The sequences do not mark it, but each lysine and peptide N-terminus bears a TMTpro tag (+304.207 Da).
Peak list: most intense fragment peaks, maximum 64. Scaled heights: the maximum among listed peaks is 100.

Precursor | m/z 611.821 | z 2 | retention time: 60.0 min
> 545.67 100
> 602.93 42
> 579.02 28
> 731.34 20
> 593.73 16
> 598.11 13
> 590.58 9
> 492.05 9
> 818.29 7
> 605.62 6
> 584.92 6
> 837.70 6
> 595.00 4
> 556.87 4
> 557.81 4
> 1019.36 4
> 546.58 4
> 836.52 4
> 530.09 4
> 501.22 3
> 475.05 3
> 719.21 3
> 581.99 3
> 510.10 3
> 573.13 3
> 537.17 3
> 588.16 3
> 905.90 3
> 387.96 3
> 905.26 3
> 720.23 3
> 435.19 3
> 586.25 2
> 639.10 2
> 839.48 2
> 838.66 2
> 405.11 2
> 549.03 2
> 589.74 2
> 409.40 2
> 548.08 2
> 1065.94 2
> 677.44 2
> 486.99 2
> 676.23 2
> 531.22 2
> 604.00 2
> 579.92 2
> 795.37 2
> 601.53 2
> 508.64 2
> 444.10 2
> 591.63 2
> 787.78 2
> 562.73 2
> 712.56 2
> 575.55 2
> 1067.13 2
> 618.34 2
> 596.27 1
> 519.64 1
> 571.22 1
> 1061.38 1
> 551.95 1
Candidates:
1) AQNISSNAN: almost certain, 99%
PTMs: only the fixed ones; Intensity explained: 26%; Cleavages seen: 5 of 8; Taxon: Homo sapiens; Termini: one end was not made by the enzyme; Stretches of unproven order: A1-Q2, N3-I4, A8-N9
Peak labels: y4-NH3 (387.96), y4 (405.11), y5-NH3 (475.05), y5 (492.05), y6-NH3 (588.16), parent-H2O++ (602.93), y7 (719.21), b4 (731.34), b5 (818.29), b6 (905.26), b7 (1019.36)

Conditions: organism=Homo sapiens. Anti-FLAG M2 immunoprecipitation from THP-1 lysates, on-bead LysC/trypsin digestion, TMTpro 16-plex labelling, high-pH reversed-phase fractionation into superfractions; nanoAcquity UPLC, 50 cm EasySpray column, Orbitrap Fusion Lumos SPS-MS3. The sample: strain: THP-1; material: cells, anti-FLAG immunoprecipitate; treatment: anti-FLAG pull-down; mixed bait: parental, FLAG-KANSL2, FLAG-KANSL3, FLAG-KAT8. Proteins were digested with trypsin. The instrument was Orbitrap Fusion Lumos, and the fragmentation method was CID. MS2 resolution: low (0.5 m/z tolerance).